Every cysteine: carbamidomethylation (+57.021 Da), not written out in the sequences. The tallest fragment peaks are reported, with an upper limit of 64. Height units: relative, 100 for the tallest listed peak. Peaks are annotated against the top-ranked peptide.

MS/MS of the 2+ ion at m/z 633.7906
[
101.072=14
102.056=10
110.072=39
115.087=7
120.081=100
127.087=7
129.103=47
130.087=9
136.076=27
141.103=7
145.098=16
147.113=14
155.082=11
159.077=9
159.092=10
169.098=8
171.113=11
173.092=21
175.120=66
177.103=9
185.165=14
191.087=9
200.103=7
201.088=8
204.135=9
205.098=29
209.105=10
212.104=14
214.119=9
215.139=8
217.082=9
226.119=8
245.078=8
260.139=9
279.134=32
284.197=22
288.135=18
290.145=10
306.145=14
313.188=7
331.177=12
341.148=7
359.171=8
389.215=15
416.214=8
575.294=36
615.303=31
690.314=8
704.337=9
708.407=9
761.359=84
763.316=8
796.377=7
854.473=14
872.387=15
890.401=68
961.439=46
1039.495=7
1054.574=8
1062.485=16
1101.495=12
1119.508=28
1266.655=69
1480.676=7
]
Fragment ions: Imm-E (102.06), Imm-F (120.08), int TA-CO (145.10), int TA-H2O (155.08), int GT (159.08), Imm-W (159.09), int TA (173.09), y1 (175.12), a2 (177.10), int AE (201.09), b2 (205.10), b3-H2O (288.14), y2 (290.15), b3 (306.15), b4-H2O (359.17), y3 (389.22), y4 (575.29), y5 (704.34), y6 (761.36), y7-H2O (872.39), y7 (890.40), y8 (961.44), y9 (1062.49), y10-H2O (1101.50), y10 (1119.51)
Best candidate: FGTAEGEWVDR (99%)
Modified residues: none
Monoisotopic mass: 1265.5677 Da
Intensity explained: 54%
Bonds covered: 10 of 10
Protein match: 4-carboxy-2-hydroxymuconate-6-semialdehyde dehydrogenase (ligC, A0ABY3Z9C5)
Residues: 126-136
Organism: Streptomyces rimosus
Neutral mass: 1265.567 Da

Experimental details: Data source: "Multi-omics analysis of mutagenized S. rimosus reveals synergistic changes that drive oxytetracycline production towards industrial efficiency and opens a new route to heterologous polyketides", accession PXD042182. Sample: Streptomyces rimosus subsp. rimosus. Sample conditions: material: cells. The enzyme used for digestion was trypsin. The instrument was Q Exactive HF. The software merged each recognised isotope cluster into one peak at charge 1.